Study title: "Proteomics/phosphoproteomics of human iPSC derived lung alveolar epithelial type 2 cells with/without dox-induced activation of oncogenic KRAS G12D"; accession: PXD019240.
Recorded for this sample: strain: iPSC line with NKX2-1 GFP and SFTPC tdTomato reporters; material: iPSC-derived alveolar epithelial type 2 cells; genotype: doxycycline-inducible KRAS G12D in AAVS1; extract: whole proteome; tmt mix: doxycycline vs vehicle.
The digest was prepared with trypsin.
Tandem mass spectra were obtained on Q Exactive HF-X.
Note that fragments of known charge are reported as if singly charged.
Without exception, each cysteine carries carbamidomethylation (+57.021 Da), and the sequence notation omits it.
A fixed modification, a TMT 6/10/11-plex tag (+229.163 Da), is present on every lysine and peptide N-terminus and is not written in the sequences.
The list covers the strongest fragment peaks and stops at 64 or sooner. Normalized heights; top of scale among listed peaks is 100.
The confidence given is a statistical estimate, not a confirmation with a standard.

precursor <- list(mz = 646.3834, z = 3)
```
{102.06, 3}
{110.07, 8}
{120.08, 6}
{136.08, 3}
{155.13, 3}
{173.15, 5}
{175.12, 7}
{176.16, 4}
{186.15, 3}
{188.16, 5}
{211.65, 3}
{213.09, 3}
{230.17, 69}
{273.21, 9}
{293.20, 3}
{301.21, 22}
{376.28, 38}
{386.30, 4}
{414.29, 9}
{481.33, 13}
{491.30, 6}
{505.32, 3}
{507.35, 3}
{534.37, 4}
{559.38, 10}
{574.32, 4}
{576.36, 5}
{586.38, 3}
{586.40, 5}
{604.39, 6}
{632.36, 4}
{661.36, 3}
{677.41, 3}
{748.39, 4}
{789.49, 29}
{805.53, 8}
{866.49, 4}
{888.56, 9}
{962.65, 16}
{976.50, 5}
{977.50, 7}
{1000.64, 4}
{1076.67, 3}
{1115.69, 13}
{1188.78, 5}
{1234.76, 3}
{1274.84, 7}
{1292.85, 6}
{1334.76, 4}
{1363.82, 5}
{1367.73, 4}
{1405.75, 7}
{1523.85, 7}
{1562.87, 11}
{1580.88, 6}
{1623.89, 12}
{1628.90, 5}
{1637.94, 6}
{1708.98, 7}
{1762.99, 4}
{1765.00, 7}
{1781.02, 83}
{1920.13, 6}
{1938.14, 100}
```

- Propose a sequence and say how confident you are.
  AICSSIDKLDK (confidence 0.99)

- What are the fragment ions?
  230.17 intact tag, 273.21 a1, 301.21 b1, 376.28 y1, 386.30 a2, 414.29 b2, 481.33 y4^2, 491.30 y2, 574.32 b3, 586.38 y3-H2O, 604.39 y3, 661.36 b4, 748.39 b5, 976.50 b7, 1076.67 y5, 1363.82 y8, 1523.85 y9

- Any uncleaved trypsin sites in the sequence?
  1 missed: after K8.

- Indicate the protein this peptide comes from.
  Histidine--tRNA ligase, mitochondrial (HARS2, P49590), residues 234 to 244.